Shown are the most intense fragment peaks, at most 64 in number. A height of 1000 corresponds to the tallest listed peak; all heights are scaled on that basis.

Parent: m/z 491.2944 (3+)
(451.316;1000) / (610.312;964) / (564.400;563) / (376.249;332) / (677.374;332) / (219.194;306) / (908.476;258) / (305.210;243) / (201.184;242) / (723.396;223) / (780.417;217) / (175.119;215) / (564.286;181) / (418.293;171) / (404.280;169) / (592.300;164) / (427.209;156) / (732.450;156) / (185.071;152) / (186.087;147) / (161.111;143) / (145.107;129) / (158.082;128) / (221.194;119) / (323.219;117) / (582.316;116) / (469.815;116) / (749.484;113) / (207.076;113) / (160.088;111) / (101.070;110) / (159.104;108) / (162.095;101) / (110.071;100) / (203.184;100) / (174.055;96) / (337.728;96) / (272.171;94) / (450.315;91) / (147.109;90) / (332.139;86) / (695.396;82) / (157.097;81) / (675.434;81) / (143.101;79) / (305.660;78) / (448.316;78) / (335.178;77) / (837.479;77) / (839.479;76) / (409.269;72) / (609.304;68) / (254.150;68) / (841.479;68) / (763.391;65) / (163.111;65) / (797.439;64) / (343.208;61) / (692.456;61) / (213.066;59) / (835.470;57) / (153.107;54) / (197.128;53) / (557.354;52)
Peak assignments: 101.070 immonium Q; 305.210 cleaved tag; 451.316 y1; 564.400 y2; 675.434 y3-NH3; 692.456 y3; 723.396 b4; 732.450 y4-NH3; 749.484 y4; 780.417 b5; 908.476 b6
Sequence: [+304.2054]-M[+15.9949]IGTGQLK[+304.2054] (confidence 95%)
Modified residues: an iTRAQ 8-plex tag on the N-terminus, oxidation on M1 and an iTRAQ 8-plex tag on K8
Formula: C50[13C]14H114N16[15N]2O18S
Intensity explained: 30%
Backbone bonds with an ion: 4 of 7
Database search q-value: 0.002
Protein: CRAL-TRIO domain-containing protein (PTTT1_LOCUS47739, A0A8J9X7S8)
Neutral mass: 1470.861 Da

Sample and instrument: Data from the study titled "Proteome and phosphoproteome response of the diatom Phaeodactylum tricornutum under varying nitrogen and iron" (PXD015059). The sample under study is from Phaeodactylum tricornutum. The protein sample was treated with trypsin for digestion. MS instrument: LTQ Orbitrap Velos.